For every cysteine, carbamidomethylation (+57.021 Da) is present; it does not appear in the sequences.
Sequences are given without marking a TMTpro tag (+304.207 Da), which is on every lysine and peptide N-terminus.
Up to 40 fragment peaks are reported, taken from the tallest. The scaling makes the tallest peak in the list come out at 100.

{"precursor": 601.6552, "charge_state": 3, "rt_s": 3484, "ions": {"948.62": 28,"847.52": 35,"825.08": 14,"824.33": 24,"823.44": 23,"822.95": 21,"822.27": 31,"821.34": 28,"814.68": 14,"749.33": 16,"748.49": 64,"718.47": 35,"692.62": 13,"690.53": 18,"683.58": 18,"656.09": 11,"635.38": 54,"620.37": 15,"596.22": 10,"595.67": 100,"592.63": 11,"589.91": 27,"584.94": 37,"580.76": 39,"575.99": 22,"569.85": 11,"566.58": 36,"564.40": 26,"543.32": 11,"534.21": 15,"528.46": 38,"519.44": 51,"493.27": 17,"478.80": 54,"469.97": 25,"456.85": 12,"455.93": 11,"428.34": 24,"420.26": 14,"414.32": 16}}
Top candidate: DLNAHTVLAASCAR (confident, 99%)
Calculated monoisotopic mass: 1801.9430 Da
Precursor mass error: +0.5 ppm
Matched intensity: 66%
Backbone bonds with an ion: 8 of 13
Taxon: Mus musculus
Observed mass: 1801.944 Da
Annotated peaks:
420.26,b1
428.34,b5++
478.80,b6++
493.27,y4
519.44,b7-H2O++
528.46,b7++
543.32,y10++
564.40,y5
575.99,b8-H2O++
584.94,b8++
595.67,prec-H2O+++
620.37,b9++
635.38,y6
656.09,b10++
683.58,y13-H2O++
690.53,a4 or b11-H2O++
692.62,y13++
718.47,b4
748.49,y7
749.33,y7 M+1
847.52,y8
948.62,y9

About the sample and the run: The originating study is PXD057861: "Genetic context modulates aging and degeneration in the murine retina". The sample originates from Mus musculus. The digesting enzyme was trypsin. Instrument and fragmentation method: Orbitrap Eclipse, CID. Low-resolution MS/MS; allow 0.5 m/z on fragment masses.